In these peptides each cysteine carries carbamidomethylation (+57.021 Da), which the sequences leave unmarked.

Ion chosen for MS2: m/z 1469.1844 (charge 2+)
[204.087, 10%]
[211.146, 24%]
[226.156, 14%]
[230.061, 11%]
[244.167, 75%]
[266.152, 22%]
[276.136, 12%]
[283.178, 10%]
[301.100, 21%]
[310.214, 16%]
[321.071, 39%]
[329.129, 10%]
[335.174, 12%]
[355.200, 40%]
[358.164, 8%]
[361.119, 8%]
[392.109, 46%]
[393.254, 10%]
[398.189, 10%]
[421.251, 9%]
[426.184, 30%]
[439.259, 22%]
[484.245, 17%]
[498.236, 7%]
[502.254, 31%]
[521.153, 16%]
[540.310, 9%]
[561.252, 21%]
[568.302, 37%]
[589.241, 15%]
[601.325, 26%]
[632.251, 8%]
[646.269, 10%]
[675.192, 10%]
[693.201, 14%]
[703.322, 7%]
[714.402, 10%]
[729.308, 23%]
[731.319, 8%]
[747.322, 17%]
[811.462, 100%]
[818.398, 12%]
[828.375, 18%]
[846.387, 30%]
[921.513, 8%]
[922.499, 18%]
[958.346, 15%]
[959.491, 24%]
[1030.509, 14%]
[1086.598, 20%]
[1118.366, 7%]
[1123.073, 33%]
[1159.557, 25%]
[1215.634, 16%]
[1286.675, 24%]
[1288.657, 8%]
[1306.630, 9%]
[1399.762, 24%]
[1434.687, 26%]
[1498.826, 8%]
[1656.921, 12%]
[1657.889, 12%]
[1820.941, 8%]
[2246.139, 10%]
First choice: CCAEGDPPACYGTVLAEFQPLVEEPK
Confidence: very high
Alternatives: none found
Modified residues: only the fixed ones
Formula: C127H193N31O43S3
Theoretical neutral mass: 2936.3031 Da
Intensity explained: 65%
Bond coverage: 15 of 25
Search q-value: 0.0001
Protein's organism: Rattus norvegicus
Observed mass: 2936.354 Da
Marked peaks:
[204.087, 10%] [unassigned]
[211.146, 24%] [internal PL]
[226.156, 14%] [y2-H2O]
[230.061, 11%] [unassigned]
[244.167, 75%] [y2]
[266.152, 22%] [internal PPA]
[276.136, 12%] [internal FQ]
[283.178, 10%] [unassigned]
[301.100, 21%] [unassigned]
[310.214, 16%] [internal PLV]
[321.071, 39%] [b2]
[329.129, 10%] [internal PAC]
[335.174, 12%] [unassigned]
[355.200, 40%] [y3-H2O]
[358.164, 8%] [internal VEE]
[361.119, 8%] [internal CAE]
[392.109, 46%] [b3]
[393.254, 10%] [unassigned]
[398.189, 10%] [unassigned]
[421.251, 9%] [unassigned]
[426.184, 30%] [internal PPAC]
[439.259, 22%] [internal PLVE]
[484.245, 17%] [y4-H2O]
[498.236, 7%] [unassigned]
[502.254, 31%] [y4]
[521.153, 16%] [b4]
[540.310, 9%] [unassigned]
[561.252, 21%] [unassigned]
[568.302, 37%] [internal PLVEE]
[589.241, 15%] [unassigned]
[601.325, 26%] [y5]
[632.251, 8%] [unassigned]
[646.269, 10%] [internal PPACYG]
[675.192, 10%] [b6-H2O]
[693.201, 14%] [b6]
[703.322, 7%] [unassigned]
[714.402, 10%] [y6]
[729.308, 23%] [unassigned]
[731.319, 8%] [unassigned]
[747.322, 17%] [unassigned]
[811.462, 100%] [y7]
[818.398, 12%] [unassigned]
[828.375, 18%] [unassigned]
[846.387, 30%] [unassigned]
[921.513, 8%] [y8-H2O]
[922.499, 18%] [y8-NH3]
[958.346, 15%] [b9]
[959.491, 24%] [unassigned]
[1030.509, 14%] [unassigned]
[1086.598, 20%] [y9]
[1118.366, 7%] [unassigned]
[1123.073, 33%] [y20^2]
[1159.557, 25%] [unassigned]
[1215.634, 16%] [y10]
[1286.675, 24%] [y11]
[1288.657, 8%] [unassigned]
[1306.630, 9%] [unassigned]
[1399.762, 24%] [y12]
[1434.687, 26%] [unassigned]
[1498.826, 8%] [y13]
[1656.921, 12%] [unassigned]
[1657.889, 12%] [unassigned]
[1820.941, 8%] [unassigned]
[2246.139, 10%] [unassigned]

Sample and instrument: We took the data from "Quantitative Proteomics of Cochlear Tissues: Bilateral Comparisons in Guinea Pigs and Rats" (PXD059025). The study covers Rattus norvegicus and Cavia porcellus. Whole cochlea protein extraction, SDS-PAGE separation (about 90 µg protein), in-gel trypsin digestion of gel slices; nanoLC (UltiMate 3000) on Q Exactive Orbitrap, data-dependent top-10 MS/MS, label-free. Experimental condition: run type: fraction series; material: cochlea (whole tissue); health: healthy; extract: SDS-PAGE in-gel trypsin digest; fraction: gel slice 4. The enzyme used for digestion was trypsin. The spectra come from Q Exactive, and fragmentation was by HCD.